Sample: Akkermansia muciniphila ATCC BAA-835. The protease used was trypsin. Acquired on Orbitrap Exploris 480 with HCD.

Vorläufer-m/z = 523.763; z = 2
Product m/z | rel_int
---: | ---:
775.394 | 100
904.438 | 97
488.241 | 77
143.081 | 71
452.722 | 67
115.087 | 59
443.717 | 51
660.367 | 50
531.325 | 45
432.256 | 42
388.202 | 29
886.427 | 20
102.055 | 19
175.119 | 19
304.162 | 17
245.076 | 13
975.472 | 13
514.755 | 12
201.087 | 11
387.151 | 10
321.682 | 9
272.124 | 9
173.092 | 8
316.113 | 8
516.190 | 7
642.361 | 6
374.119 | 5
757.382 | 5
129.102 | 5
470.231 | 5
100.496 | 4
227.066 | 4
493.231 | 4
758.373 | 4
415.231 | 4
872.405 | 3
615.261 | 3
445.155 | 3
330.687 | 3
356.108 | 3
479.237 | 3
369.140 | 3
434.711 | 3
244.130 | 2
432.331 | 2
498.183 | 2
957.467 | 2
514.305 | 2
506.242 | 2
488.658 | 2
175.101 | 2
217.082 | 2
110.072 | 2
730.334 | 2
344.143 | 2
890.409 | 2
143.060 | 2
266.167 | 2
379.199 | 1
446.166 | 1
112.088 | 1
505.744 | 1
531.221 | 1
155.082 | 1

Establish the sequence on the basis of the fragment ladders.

For the precursor at m/z 523.763 in charge state 2+, the neutral mass is 1045.511 Da.

y series, reading in from the C-terminus, initial value water plus a proton (19.018):
y1 175.119: +156.101 = R
y2 304.162: +129.043 = E
y3 432.256: +128.094 = K
y4 531.325: +99.069 = V
y5 660.367: +129.042 = E
y6 775.394: +115.027 = D
y7 904.438: +129.044 = E
y8 975.472: +71.034 = A
Spacing between the final y ion and MH+: 71.05 = A

b series read N-terminus first; origin at a proton (1.007):
b2 143.081: +142.074 = tentatively A + A
b3 272.124: +129.043 = E
b4 387.151: +115.027 = D
b5 516.190: +129.039 = E
b6 615.261: +99.071 = V
b8 872.405: +257.144 = a gap consistent with E + K, or R + T
Step from the final b ion to the whole peptide (MH+ - H2O): 156.10 = R

The matched peptide reads AAEDEVKER and has a calculated mass of 1045.504 Da.

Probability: 99%
Peak annotations:
imm(E): 102.055
imm(R-17): 112.088
a2: 115.087
b2: 143.081
int AE-28: 173.092
y1: 175.119
int AE: 201.087
int ED-28: 217.082
int ED-18: 227.066
a3: 244.130
int ED: 245.076
y4^2: 266.167
b3: 272.124
y2: 304.162
int AED: 316.113
y5-18^2: 321.682
y5^2: 330.687
int DEV: 344.143
int EDE-18: 356.108
b4-18: 369.140
int EDE: 374.119
y6-18^2: 379.199
b4: 387.151
y6^2: 388.202
y3-17: 415.231
y3: 432.256
y7-18^2: 443.717
int AEDE: 445.155
y7^2: 452.722
y8-18^2: 479.237
y8^2: 488.241
b5-18: 498.183
p-18^2: 514.755
b5: 516.190
y4: 531.325
b6: 615.261
y5-18: 642.361
y5: 660.367
y6-18: 757.382
y6-17: 758.373
y6: 775.394
b8: 872.405
y7-18: 886.427
y7: 904.438
y8-18: 957.467
y8: 975.472